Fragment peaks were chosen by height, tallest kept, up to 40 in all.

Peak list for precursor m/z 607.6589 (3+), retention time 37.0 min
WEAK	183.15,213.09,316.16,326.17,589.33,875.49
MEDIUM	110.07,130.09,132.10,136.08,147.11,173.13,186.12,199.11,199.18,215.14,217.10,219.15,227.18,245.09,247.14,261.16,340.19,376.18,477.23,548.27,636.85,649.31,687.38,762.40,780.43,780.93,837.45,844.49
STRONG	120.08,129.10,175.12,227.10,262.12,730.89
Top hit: FNVSTGNTRAALATLER
Reliability: secure
Modified residues: none
Formula: C77H129N25O26
Theoretical neutral mass: 1819.9541 Da
Share of listed intensity explained: 41%
Backbone bonds with an ion: 8 of 16
Measured neutral mass: 1819.955 Da
Residues the ladder does not order: G6-R9, A10-L12, A13-E16
Interpreted peaks:
120.08  imm F
175.12  y(1)
245.09  b(2)-NH3
262.12  b(2)
589.33  y(5)
636.85  y(12)^2
687.38  y(13)^2
730.89  y(14)^2
780.43  y(15)^2
780.93  y(15)^2 isotope
837.45  y(16)^2
844.49  y(8)

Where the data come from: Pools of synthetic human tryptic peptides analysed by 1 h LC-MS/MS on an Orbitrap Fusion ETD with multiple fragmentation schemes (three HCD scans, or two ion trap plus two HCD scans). Fragmentation was carried out by HCD. The peptides are synthetic standards.